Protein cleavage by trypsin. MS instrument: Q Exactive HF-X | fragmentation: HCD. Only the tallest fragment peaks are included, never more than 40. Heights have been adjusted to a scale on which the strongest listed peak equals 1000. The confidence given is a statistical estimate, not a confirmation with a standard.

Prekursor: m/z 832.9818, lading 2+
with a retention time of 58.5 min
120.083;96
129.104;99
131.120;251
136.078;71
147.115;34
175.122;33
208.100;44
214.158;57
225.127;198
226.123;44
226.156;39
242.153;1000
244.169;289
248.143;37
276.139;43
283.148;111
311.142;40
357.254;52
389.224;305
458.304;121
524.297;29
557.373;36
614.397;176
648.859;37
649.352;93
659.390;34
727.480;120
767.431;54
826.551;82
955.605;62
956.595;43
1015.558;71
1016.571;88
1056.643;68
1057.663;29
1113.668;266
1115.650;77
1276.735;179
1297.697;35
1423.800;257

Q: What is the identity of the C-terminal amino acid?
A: Lysine, symbol K.

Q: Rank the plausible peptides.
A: IQFYGTEVIGVTLPK, 99%

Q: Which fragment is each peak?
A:
147.115	y1
244.169	y2
357.254	y3
458.304	y4
557.373	y5
614.397	y6
727.480	y7
826.551	y8
1056.643	y10
1113.668	y11
1276.735	y12
1423.800	y13
242.153	b2
389.224	b3
129.104	y1-H2O
226.156	y2-H2O
767.431	y14-H2O^2+
225.127	b2-NH3
214.158	a2
248.143	internal QF-CO
276.139	internal QF
283.148	internal FY-CO
311.142	internal FY
120.083	immonium F
136.078	immonium Y

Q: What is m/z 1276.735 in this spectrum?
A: m/z 1276.735 = y12; the last 12 residues (YGTEVIGVTLPK), charge 1+.

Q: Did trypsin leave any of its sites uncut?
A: Missed cleavages: none.

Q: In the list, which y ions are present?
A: y1, y2, y3, y4, y5, y6, y7, y8, y10, y11, y12 and y13.